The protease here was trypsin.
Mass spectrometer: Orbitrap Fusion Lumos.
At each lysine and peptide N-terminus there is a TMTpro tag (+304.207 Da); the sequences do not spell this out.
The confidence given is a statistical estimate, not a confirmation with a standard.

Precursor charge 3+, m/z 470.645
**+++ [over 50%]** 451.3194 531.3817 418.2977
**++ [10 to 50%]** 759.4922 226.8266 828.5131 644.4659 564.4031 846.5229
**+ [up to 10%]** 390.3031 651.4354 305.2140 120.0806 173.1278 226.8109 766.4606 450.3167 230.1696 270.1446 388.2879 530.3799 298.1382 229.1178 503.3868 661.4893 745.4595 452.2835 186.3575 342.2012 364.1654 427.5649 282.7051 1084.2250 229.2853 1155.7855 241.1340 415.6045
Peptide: IILDSIK (high)
Modified residues: only the fixed ones
Molecular formula: C53[13C]14H118N10[15N]4O17
Monoisotopic mass: 1408.9150 Da
Backbone bonds with an ion: 6 of 6
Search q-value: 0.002
Precursor neutral mass: 1408.913 Da
Residues the ladder does not order: none
Fragment ions:
229.12	LD internal
282.71	y(2)^2
305.21	tag ion
342.20	ILD internal
390.30	a(1)
418.30	b(1)
451.32	y(1)
503.39	a(2)
531.38	b(2)
564.40	y(2)
644.47	b(3)
651.44	y(3)
759.49	b(4)
766.46	y(4)
828.51	b(5)-18
846.52	b(5)